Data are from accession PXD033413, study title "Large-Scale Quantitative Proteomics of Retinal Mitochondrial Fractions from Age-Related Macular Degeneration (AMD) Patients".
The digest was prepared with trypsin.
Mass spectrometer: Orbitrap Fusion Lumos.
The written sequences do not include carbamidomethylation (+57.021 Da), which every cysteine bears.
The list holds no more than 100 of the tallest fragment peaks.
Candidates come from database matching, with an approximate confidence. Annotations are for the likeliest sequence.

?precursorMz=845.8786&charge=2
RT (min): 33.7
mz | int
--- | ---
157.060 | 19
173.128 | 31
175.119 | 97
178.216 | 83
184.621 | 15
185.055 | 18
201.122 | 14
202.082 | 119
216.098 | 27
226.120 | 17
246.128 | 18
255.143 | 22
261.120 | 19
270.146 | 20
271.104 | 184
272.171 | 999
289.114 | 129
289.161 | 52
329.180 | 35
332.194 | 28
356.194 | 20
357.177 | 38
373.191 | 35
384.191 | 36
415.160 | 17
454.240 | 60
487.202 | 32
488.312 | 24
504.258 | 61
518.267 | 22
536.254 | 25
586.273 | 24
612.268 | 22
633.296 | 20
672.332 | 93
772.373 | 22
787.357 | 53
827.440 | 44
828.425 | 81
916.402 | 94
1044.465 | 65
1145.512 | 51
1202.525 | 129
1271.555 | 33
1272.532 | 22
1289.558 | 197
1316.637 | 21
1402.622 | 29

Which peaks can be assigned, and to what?
173.128 [internal SL-CO], 175.119 [y1], 185.055 [b2-NH3], 201.122 [internal SL], 202.082 [b2], 255.143 [y2-NH3], 261.120 [a3], 271.104 [b3-H2O], 272.171 [y2], 289.114 [b3], 384.191 [b4-H2O], 672.332 [y6], 787.357 [y7], 916.402 [y8], 1044.465 [y9], 1145.512 [y10], 1202.525 [y11], 1271.555 [y12-H2O], 1272.532 [y12-NH3], 1289.558 [y12]

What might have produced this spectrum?
SNSLSGTQEDGLDDPR [high]